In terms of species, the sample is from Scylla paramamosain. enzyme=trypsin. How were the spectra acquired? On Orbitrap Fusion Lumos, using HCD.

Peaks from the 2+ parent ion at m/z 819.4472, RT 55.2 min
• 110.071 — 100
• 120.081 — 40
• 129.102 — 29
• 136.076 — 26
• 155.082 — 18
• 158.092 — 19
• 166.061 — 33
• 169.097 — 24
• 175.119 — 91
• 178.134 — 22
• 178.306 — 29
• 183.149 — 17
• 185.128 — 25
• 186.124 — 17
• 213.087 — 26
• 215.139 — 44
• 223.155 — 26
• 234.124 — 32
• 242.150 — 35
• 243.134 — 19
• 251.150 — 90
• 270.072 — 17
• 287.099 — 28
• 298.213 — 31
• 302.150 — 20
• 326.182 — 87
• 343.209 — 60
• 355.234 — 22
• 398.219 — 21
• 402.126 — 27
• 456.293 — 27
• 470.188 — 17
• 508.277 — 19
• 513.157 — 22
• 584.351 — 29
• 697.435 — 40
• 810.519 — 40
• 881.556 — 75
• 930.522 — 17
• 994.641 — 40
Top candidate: IEDGNDIALIQLPAR (confidence 99%)
PTMs: none | Elemental formula: C71H120N20O24 | Mass error: +0.9 ppm | Share of listed intensity explained: 55% | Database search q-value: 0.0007 | Neutral mass: 1636.880 Da
Fragment annotation:
• 110.071 — 100 n/a
• 120.081 — 40 n/a
• 129.102 — 29 n/a
• 136.076 — 26 n/a
• 155.082 — 18 n/a
• 158.092 — 19 y1-NH3
• 166.061 — 33 n/a
• 169.097 — 24 int PA
• 175.119 — 91 y1
• 178.134 — 22 n/a
• 178.306 — 29 n/a
• 183.149 — 17 n/a
• 185.128 — 25 int IA
• 186.124 — 17 n/a
• 213.087 — 26 n/a
• 215.139 — 44 a2
• 223.155 — 26 n/a
• 234.124 — 32 n/a
• 242.150 — 35 int IQ
• 243.134 — 19 b2
• 251.150 — 90 n/a
• 270.072 — 17 n/a
• 287.099 — 28 int DGN
• 298.213 — 31 int IAL
• 302.150 — 20 n/a
• 326.182 — 87 y3-NH3
• 343.209 — 60 y3
• 355.234 — 22 int LIQ
• 398.219 — 21 n/a
• 402.126 — 27 int DGND
• 456.293 — 27 y4
• 470.188 — 17 n/a
• 508.277 — 19 n/a
• 513.157 — 22 n/a
• 584.351 — 29 y5
• 697.435 — 40 y6
• 810.519 — 40 y7
• 881.556 — 75 y8
• 930.522 — 17 n/a
• 994.641 — 40 y9